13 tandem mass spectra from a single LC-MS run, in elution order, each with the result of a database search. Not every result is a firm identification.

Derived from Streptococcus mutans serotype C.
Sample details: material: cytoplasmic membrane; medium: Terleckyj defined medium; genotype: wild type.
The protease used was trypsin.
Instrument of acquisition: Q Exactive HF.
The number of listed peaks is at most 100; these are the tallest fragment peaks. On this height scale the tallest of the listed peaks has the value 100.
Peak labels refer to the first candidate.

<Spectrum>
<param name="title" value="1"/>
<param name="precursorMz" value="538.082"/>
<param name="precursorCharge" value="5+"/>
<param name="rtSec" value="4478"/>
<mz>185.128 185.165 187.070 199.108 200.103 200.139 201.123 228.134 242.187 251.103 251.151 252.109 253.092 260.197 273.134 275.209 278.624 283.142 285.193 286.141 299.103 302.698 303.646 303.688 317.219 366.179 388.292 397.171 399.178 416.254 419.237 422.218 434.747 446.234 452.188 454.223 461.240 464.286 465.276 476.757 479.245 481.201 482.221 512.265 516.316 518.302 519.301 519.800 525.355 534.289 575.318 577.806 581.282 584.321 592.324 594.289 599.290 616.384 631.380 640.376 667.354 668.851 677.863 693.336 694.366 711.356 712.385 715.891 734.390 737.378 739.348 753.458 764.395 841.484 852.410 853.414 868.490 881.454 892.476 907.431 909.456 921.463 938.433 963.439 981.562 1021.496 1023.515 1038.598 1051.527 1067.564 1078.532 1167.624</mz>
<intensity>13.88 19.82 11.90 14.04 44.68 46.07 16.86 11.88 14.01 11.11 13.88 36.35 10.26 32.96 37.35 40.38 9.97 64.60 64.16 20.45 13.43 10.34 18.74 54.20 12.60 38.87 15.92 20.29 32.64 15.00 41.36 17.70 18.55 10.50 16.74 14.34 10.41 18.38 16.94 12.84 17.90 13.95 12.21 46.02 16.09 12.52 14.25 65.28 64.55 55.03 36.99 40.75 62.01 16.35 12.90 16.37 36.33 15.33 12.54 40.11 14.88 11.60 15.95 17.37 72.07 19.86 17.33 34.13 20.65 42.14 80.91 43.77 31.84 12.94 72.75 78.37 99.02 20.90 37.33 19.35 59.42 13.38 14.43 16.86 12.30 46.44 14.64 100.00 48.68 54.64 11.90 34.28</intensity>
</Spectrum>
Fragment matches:
- y2 +KK, 275.209
- y3 +L, 388.292
- y4 +H, 525.355
- y5 +D, 640.376
- y6 +L, 753.458
- y7 +D, 868.490
- y7 2+, 434.747
- y8 +L, 981.562
- y9 +G, 1038.598
- y9 2+, 519.800
- y10 +E, 1167.624
- y10 2+, 584.321
- b3 +AAG, 200.103
- b8, 734.390
- b11 +GPY, 1051.527
- b17 2+, 853.414
- y10-H2O 2+, 575.318
- y11-NH3 2+, 668.851
- int. GIG, 228.134
- int. PAN, 283.142
- int. GLD, 286.141
- int. LDH, 366.179
- int. DLDH, 481.201
Peptide matches:
- AAGIGNIHGPYPANWEGLDLDHLKK, probability 0.99
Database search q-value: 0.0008; Source protein: Fructose-bisphosphate aldolase (fba, Q9ZES7); Taxon: Streptococcus mutans; Measured neutral mass: 2685.374 Da; Order not shown by the fragments: A1-G3, I4-H8, G9-Y11, P12-W15

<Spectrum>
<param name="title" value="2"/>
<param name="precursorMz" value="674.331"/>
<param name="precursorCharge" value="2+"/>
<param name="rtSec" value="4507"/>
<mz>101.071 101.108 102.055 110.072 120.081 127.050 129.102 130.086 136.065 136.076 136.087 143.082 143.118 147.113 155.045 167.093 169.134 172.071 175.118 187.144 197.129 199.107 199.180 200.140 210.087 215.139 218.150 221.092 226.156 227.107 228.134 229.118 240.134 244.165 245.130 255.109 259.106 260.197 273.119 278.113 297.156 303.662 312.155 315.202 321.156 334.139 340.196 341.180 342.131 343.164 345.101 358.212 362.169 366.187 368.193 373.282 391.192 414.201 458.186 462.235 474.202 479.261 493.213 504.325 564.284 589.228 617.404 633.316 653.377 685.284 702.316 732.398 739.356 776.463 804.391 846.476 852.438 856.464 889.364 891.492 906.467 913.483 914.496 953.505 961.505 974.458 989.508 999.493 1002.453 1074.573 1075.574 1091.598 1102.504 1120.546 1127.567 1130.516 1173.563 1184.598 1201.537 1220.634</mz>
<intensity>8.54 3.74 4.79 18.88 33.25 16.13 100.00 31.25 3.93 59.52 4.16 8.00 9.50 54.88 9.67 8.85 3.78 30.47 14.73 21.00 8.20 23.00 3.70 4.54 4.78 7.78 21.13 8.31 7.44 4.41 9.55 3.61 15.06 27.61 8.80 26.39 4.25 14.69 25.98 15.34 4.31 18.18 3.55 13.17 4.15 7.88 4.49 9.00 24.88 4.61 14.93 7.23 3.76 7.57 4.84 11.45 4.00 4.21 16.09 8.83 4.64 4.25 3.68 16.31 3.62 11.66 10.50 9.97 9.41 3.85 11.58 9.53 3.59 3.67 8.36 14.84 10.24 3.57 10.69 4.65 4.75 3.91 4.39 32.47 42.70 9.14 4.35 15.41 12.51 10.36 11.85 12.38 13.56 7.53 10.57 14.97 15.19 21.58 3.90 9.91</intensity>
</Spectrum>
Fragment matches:
- y1 +K, 147.113
- y2 +A, 218.150
- y6, 739.356
- y7 +L, 852.438
- y8 +F, 999.493
- y10 +GA, 1127.567
- y10 2+, 564.284
- y11 +G, 1184.598
- b2 +YG, 221.092
- b3 +G, 278.113
- b8, 889.364
- b9 +L, 1002.453
- b10 +Q, 1130.516
- b11 +A, 1201.537
- y1-H2O, 129.102
- y1-NH3, 130.086
- y2-H2O, 200.140
- a9, 974.458
- immonium Q, 101.071
- immonium K, 101.108
- immonium E, 102.055
- immonium F, 120.081
- immonium Y, 136.076
Peptide matches:
- YGGAFLEELQAK with a sodium ion in place of a proton (+21.982 Da) (unlocalised), probability 0.90
Measured neutral mass: 1346.647 Da

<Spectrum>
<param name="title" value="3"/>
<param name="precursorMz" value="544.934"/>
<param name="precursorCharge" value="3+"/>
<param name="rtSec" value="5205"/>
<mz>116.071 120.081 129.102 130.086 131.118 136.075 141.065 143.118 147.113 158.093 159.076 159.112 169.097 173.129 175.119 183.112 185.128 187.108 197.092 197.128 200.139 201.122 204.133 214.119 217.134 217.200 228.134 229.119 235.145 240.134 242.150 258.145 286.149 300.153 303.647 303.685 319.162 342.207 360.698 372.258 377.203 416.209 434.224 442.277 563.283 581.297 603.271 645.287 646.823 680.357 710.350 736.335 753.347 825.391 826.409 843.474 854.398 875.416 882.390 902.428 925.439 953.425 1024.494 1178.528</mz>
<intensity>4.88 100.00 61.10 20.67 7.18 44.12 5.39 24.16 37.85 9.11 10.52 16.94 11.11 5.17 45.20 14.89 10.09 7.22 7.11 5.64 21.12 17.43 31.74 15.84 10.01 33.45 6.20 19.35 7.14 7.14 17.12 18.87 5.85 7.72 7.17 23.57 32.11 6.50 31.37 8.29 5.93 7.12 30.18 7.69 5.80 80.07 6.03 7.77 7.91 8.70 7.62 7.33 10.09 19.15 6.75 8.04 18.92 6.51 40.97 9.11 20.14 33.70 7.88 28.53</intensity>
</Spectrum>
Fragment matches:
- y1 +K, 147.113
- y3 +TE, 377.203
- y4 +G, 434.224
- y5 +F, 581.297
- y6 +V, 680.357
- y8 +E(+21.98)A, 902.428
- y10 +FE, 1178.528
- y12 2+ +LQ, 710.350
- b2 +VN, 214.119
- b7, 882.390
- b8 +A, 953.425
- y1-H2O, 129.102
- y1-NH3, 130.086
- y2-H2O, 258.145
- y4-H2O, 416.209
- y5-H2O, 563.283
- y11-NH3 2+, 645.287
- b2-NH3, 197.092
- a7, 854.398
- a8, 925.439
- immonium F, 120.081
Peptide matches:
- VNLQFEEAVFGTEK + a sodium ion in place of a proton (+21.982 Da) (site open), probability 0.90
Source protein: Chaperone protein DnaJ (dnaJ, Q8DWH2); Taxon: Streptococcus mutans; Measured neutral mass: 1631.780 Da

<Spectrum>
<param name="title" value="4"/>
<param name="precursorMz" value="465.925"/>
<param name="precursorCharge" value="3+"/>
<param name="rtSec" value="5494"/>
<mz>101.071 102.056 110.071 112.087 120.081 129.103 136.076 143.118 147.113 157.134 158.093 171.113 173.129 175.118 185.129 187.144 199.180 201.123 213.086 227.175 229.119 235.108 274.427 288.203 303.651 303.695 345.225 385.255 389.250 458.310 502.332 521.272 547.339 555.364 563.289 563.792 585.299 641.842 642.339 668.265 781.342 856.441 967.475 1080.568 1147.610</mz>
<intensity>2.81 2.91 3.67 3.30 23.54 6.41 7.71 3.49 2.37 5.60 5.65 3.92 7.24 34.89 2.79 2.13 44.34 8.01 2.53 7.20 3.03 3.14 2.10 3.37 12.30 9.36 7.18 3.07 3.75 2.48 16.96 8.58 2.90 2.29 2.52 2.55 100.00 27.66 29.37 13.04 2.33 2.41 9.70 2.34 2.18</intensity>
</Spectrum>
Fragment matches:
- y1 +R, 175.118
- y2 +I, 288.203
- y3 +T, 389.250
- y4 +I, 502.332
- y9 2+, 521.272
- y11 2+ +GA, 585.299
- y12 2+ +L, 641.842
- b2 +LL, 227.175
- y1-NH3, 158.093
- a2, 199.180
- int. LG-CO, 143.118
- int. LG, 171.113
- immonium R-NH3, 112.087
- immonium F, 120.081
- y12 2+ isotope, 642.339
Peptide matches:
- LLGAPTGFDITIR, carrying a sodium ion in place of a proton (+21.982 Da) at an undetermined site, probability 0.90
Source protein: Formate--tetrahydrofolate ligase (fhs, Q59925); Taxon: Streptococcus mutans; Measured neutral mass: 1394.753 Da

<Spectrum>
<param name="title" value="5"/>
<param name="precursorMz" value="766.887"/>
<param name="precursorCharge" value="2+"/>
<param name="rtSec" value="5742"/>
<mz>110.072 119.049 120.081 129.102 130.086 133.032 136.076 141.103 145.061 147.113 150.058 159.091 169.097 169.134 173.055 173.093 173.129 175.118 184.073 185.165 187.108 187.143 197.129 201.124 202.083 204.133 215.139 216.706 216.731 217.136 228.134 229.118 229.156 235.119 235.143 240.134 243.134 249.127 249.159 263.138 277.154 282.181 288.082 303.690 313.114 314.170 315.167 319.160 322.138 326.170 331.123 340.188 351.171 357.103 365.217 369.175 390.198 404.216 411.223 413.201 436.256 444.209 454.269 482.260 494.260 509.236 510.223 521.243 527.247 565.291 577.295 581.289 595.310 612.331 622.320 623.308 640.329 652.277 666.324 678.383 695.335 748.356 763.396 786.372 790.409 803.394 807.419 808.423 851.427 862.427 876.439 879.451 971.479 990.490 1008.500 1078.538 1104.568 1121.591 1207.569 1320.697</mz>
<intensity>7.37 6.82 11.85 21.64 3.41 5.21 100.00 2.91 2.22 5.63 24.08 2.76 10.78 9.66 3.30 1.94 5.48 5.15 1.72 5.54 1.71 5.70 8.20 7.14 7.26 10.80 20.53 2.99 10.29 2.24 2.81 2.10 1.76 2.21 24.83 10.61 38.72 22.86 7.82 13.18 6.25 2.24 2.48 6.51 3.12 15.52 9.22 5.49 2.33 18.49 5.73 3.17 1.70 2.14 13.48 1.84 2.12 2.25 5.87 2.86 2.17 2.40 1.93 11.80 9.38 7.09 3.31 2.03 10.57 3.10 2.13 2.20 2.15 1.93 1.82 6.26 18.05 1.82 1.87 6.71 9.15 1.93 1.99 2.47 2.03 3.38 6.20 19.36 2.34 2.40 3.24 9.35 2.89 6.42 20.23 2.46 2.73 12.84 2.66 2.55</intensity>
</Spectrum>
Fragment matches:
- y1 +M, 150.058
- y2 +V, 249.127
- b2 +IE, 243.134
- b3 +A, 314.170
- b4 +P, 411.223
- b5 +A, 482.260
- b7 +PV, 678.383
- b8 +E, 807.419
- b10 +SN, 1008.500
- b11 +I, 1121.591
- b9-H2O, 876.439
- b10-H2O, 990.490
- a2, 215.139
- a5, 454.269
- int. APA, 240.134
- int. ESN-H2O, 313.114
- int. SNI, 315.167
- int. PVE, 326.170
- int. ESN, 331.123
- int. PAPV, 365.217
- int. EAPA, 369.175
- int. PVES, 413.201
- int. ESNI, 444.209
- int. PAPVE, 494.260
- int. PVESN, 527.247
- int. PAPVES, 581.289
- int. PVESNI, 640.329
- immonium Y, 136.076
Peptide matches:
- IEAPAPVESNIYVM, probability 0.99
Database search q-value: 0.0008; Source protein: Glutamine synthetase (glnA, A0AAX1K149); Taxon: Streptococcus mutans; Measured neutral mass: 1531.759 Da; Order not shown by the fragments: I1-E2, P6-V7, S9-N10

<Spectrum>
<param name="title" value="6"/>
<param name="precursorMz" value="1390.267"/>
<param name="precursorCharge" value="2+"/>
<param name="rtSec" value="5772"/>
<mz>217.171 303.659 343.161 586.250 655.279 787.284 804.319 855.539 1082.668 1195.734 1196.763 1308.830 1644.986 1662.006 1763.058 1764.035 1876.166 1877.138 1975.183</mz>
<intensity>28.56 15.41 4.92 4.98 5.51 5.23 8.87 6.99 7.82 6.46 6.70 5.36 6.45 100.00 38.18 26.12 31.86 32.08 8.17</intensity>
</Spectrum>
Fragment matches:
- y8, 855.539
- y10 +NI, 1082.668
- y11 +I, 1195.734
- y12 +I, 1308.830
- y15 +PQQ, 1662.006
- y16 +T, 1763.058
- y17 +L, 1876.166
- y18 +V, 1975.183
- b7, 804.319
- y15-NH3, 1644.986
- b7-NH3, 787.284
- int. VQD, 343.161
Peptide matches:
- MSVQDNEVLTPQQIINIRPVTAAIK at M+1, probability 0.90
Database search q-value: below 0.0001; Source protein: DNA-directed RNA polymerase subunit beta (rpoB, Q8DS46); Taxon: Streptococcus mutans; Measured neutral mass: 2778.519 Da (M+1 peak); Order not shown by the fragments: M1-E7, P11-Q13, N16-I17, R18-K25

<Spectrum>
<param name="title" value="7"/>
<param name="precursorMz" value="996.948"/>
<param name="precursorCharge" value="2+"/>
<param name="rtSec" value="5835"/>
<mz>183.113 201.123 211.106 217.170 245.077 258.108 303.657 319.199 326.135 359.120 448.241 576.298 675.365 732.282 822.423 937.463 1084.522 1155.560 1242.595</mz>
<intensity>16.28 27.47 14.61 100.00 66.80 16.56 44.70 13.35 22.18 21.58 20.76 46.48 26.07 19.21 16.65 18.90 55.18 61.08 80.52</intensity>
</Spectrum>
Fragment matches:
- y3 +ATK, 319.199
- y4 +E, 448.241
- y5 +Q, 576.298
- y6 +V, 675.365
- y7 +F, 822.423
- y8 +D, 937.463
- y9 +F, 1084.522
- y10 +A, 1155.560
- y11 +S, 1242.595
- b2-H2O, 211.106
- b3-H2O, 326.135
- b6-H2O, 732.282
- a2, 201.123
- int. DE, 245.077
- int. QE, 258.108
- int. DEN, 359.120
Peptide matches:
- EVDENYSAFDFVQEATK at M+1, probability 0.99
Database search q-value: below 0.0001; Source protein: tRNA dimethylallyltransferase (miaA, Q8DT87); Taxon: Streptococcus mutans; Measured neutral mass: 1991.881 Da (M+1 peak); Order not shown by the fragments: E1-Y6, A15-K17

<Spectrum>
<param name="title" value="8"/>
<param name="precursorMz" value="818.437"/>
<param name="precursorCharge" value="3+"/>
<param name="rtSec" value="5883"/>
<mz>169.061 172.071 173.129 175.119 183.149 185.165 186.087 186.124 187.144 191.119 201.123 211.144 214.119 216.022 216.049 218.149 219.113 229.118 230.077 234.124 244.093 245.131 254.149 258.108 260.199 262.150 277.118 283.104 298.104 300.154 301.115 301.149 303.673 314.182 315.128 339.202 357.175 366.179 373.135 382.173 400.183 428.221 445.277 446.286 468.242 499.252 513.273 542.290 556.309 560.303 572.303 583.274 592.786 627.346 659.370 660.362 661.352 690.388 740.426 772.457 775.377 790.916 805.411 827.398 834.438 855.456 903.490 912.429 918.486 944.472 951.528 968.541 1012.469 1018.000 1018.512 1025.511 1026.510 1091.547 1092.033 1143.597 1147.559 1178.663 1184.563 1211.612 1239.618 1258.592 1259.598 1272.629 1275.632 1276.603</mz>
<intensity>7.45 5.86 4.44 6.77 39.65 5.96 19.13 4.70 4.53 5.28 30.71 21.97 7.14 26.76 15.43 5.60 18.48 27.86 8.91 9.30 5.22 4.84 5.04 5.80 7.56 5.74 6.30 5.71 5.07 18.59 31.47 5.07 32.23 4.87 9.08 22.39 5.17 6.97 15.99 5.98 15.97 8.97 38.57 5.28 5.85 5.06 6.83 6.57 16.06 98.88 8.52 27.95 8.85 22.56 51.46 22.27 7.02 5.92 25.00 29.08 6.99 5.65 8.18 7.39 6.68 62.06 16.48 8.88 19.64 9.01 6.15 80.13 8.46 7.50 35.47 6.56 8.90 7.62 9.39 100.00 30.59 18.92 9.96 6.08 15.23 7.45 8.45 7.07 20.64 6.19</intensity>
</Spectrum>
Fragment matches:
- y2 +IK, 260.199
- y4 +GQ, 445.277
- y5 +N(+0.98), 560.303
- y6 +V, 659.370
- y7 +L, 772.457
- y8 +M, 903.490
- y9 +D, 1018.512
- y10 +E, 1147.559
- y11 +Q, 1275.632
- b3 +KAN, 314.182
- b5 +EI, 556.309
- b6 +A, 627.346
- b7 +I, 740.426
- b8 +D, 855.456
- b9 +L, 968.541
- b11 +PI, 1178.663
- y11-NH3, 1258.592
- y14-H2O 2+, 790.916
- int. AID, 300.154
- int. N(+0.98)GQ, 301.115
- int. ANE, 315.128
- int. PIQ, 339.202
- int. NEI, 357.175
- int. QED, 373.135
- int. VN(+0.98)GQ, 400.183
- int. PIQE, 468.242
- int. PIQED, 583.274
- y11-NH3 isotope, 1259.598
Peptide matches:
- KANEIAIDLPIQEDMLVN(+0.98)GQIK, probability 0.99
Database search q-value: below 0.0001; Source protein: Xaa-Pro dipeptidyl-peptidase (pepX, Q8DVS2); Taxon: Streptococcus mutans; Measured neutral mass: 2452.289 Da; Order not shown by the fragments: K1-N3, E4-I5, P10-I11, G19-Q20, I21-K22

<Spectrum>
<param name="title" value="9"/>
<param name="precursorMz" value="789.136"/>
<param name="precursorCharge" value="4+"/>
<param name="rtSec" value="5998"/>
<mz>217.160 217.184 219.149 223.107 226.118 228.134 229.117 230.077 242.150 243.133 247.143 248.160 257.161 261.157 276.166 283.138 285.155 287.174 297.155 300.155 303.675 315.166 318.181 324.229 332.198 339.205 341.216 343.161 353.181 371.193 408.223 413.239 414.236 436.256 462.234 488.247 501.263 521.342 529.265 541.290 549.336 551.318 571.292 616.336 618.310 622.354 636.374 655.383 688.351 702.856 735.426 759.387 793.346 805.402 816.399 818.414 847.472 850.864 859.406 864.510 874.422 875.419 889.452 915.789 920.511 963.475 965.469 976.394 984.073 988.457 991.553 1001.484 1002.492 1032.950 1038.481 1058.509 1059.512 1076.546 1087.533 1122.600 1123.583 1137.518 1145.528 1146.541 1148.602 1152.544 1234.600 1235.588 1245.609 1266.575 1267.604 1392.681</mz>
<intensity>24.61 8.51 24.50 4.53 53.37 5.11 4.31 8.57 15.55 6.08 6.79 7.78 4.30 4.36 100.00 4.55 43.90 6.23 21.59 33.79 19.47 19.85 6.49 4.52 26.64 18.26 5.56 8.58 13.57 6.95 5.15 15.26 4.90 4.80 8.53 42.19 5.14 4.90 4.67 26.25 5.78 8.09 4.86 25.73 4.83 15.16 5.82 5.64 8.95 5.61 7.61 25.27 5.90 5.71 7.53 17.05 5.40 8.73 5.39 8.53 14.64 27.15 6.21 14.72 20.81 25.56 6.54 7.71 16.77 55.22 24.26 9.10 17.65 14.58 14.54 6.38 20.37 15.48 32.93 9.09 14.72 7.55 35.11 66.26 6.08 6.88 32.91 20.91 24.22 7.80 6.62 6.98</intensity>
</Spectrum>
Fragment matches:
- y2 +TR, 276.166
- y4 +PD, 488.247
- y5 +K, 616.336
- y8 +GSD, 875.419
- y9 +Y, 1038.481
- y10 +N, 1152.544
- y11 +N, 1266.575
- y14 2+ +TAM(+15.99), 793.346
- y15 2+ +D, 850.864
- b3 +GIE, 300.155
- b4 +L, 413.239
- b5 +Q, 541.290
- b8 +LPL, 864.510
- b6-H2O, 636.374
- int. LPL, 324.229
- int. QLP, 339.205
- int. ELQ-H2O, 353.181
- int. ELQ, 371.193
- int. PLPQ, 436.256
- int. PLPQI, 549.336
Peptide matches:
- GIELQLPLPQISYDTAM(+15.99)NNYGSDKPDTR at M+1, probability 0.95
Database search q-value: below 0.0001; Source protein: Aspartate--tRNA ligase 2 (aspS2, Q8DRV9); Taxon: Streptococcus mutans; Measured neutral mass: 3152.515 Da (M+1 peak); Order not shown by the fragments: G1-E3, L6-L8, P9-Y13, T15-M17, G21-D23, P25-D26, T27-R28

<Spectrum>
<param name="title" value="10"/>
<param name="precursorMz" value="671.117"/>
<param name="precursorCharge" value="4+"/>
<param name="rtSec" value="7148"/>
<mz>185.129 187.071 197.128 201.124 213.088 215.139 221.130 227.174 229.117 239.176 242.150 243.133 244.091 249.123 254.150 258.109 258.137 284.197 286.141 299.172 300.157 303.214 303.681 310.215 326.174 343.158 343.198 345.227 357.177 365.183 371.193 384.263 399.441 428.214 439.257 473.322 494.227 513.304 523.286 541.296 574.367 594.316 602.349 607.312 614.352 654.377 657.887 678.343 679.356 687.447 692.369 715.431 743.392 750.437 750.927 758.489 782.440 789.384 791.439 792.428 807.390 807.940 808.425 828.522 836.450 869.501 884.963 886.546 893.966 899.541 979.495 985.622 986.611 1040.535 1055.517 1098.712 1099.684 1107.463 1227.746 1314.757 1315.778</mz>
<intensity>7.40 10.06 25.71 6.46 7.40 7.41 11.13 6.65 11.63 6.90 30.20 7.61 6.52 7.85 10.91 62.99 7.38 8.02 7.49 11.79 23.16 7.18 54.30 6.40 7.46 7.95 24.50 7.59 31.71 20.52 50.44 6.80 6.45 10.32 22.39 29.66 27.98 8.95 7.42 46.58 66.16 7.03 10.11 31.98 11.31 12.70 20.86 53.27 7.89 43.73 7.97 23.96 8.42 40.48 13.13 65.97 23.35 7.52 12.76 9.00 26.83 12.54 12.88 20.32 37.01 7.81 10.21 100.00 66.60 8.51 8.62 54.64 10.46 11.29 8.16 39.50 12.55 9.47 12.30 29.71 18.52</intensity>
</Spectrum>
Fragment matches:
- y2 +RK, 303.214
- y4 +GL, 473.322
- y5 +T, 574.367
- y6 +I, 687.447
- y7 +A, 758.489
- y8 +Q, 886.546
- y9 +V, 985.622
- y10 +L, 1098.712
- y11 +E, 1227.746
- y12 +S, 1314.757
- y12 2+, 657.887
- y14 2+ +GQ, 750.437
- y15 2+ +N(+0.98), 807.940
- y16 2+ +G, 836.450
- y17 2+ +D, 893.966
- b3 +AGE, 258.109
- b4 +I, 371.193
- b6 +IG, 541.296
- b7 +I, 654.377
- b9 +AG, 782.440
- y17-H2O 2+, 884.963
- b6-H2O, 523.286
- a4, 343.198
- a6, 513.304
- int. IA, 185.129
- int. GE, 187.071
- int. IT-H2O, 197.128
- int. ID-CO, 201.124
- int. IT, 215.139
- int. II, 227.174
- int. ID, 229.117
- int. GIA, 242.150
- int. EI, 243.133
- int. IIG, 284.197
- int. GID, 286.141
- int. VQA, 299.172
- int. GEI, 300.157
- int. GIDG, 343.158
- int. AGID, 357.177
Peptide matches:
- AGEIIGIAGIDGN(+0.98)GQSELVQAITGLRK, probability 0.90
- AGEIIGIAGIDGNGQ(+0.98)SELVQAITGLRK, probability 0.05
Positional isomers that this scan does not fully resolve.
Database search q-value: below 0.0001; Source protein: ABC transporter ATP-binding protein (IGS65_002670, A0AAX1K4I4); Taxon: Streptococcus mutans; Measured neutral mass: 2680.439 Da; Order not shown by the fragments: A1-E3, I5-G6, A8-G9, G14-Q15, G24-L25, R26-K27

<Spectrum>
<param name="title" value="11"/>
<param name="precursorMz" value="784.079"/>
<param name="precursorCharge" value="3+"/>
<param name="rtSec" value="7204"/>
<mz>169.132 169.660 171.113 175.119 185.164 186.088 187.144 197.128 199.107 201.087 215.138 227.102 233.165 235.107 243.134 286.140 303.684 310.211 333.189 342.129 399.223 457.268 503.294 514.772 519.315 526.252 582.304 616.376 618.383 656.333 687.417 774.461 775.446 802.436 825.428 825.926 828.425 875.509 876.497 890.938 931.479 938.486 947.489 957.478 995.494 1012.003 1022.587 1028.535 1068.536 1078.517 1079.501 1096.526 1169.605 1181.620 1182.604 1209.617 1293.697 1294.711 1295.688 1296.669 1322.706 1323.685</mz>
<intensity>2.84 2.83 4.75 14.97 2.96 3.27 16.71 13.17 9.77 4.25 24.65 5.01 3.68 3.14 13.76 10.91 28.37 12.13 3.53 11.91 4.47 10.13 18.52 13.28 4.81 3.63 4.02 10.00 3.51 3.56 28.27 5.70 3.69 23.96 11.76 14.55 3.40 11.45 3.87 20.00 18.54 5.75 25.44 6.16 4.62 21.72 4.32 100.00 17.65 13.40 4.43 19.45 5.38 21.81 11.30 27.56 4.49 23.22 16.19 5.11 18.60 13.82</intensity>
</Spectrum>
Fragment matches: none
Peptide matches: no peptide assigned
Measured neutral mass: 2349.215 Da

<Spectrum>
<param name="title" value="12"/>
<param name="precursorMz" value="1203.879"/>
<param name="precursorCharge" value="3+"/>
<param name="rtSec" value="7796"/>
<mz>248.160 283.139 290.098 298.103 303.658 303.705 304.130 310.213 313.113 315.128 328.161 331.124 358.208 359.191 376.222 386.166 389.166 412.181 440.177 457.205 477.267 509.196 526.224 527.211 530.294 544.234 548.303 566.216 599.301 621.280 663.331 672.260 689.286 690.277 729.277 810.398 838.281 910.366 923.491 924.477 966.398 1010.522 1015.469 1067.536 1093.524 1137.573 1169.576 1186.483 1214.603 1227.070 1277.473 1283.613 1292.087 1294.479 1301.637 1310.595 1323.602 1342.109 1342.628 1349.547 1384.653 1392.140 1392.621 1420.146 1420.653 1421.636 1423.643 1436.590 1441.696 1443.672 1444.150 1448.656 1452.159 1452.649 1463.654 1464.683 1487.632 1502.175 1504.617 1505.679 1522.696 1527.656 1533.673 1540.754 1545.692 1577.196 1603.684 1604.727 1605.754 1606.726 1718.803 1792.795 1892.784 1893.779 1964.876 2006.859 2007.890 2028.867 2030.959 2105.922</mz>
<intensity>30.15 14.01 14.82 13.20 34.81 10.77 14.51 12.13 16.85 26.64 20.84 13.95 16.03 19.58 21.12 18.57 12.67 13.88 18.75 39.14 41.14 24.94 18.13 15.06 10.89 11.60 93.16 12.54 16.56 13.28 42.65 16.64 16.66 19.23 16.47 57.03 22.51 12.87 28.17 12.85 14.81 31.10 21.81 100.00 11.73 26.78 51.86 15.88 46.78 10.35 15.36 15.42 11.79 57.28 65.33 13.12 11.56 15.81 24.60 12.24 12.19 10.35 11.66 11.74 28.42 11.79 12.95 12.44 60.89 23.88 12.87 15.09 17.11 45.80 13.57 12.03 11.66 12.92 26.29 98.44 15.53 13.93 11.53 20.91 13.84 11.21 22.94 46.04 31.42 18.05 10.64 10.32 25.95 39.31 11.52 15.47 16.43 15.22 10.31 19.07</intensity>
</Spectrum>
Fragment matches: none
Peptide matches: no reliable match
Measured neutral mass: 3608.615 Da

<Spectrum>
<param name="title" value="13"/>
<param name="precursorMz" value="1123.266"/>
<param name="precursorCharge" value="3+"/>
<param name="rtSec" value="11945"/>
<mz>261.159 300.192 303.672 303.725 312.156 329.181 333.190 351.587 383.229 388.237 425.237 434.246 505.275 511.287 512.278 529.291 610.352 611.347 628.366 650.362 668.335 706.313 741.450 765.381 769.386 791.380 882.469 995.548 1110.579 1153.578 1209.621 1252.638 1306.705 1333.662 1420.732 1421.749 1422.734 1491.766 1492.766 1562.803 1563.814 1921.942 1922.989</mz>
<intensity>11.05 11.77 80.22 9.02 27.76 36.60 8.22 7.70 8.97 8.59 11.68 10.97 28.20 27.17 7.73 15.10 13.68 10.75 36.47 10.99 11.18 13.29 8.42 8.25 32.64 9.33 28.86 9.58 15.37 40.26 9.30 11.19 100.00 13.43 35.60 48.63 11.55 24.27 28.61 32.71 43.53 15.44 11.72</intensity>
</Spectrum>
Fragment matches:
- y2 +WK, 333.190
- y3 +T, 434.246
- y4 +A, 505.275
- y5 +Y, 668.335
- y6 +T, 769.386
- y7 +L, 882.469
- y8 +I, 995.548
- y9 +D, 1110.579
- y11 +PV, 1306.705
- y12 +N, 1420.732
- y13 +A, 1491.766
- y14 +A, 1562.803
- b3 +SIV, 300.192
- b5 +TQ, 529.291
- b6 +V, 628.366
- b7 +I, 741.450
- b13, 1333.662
- b4-H2O, 383.229
- b5-H2O, 511.287
- b5-NH3, 512.278
- b6-H2O, 610.352
- b6-NH3, 611.347
- int. IF, 261.159
- int. PVD, 312.156
- int. VTQ, 329.181
- int. PVDI, 425.237
- y13 isotope, 1492.766
- y14 isotope, 1563.814
Peptide matches:
- SIVTQVIESGFN(+0.98)GIFLVAANPVDILTYATWK, probability 0.85
- SIVTQVIESGFNGIFLVAAN(+0.98)PVDILTYATWK, probability 0.10
Positional isomers that this scan does not fully resolve.
Source protein: L-lactate dehydrogenase (ldh, P26283); Taxon: Streptococcus mutans; Measured neutral mass: 3366.776 Da; Order not shown by the fragments: S1-V3, T4-Q5, E8-G13, I14-V17, P21-V22, W30-K31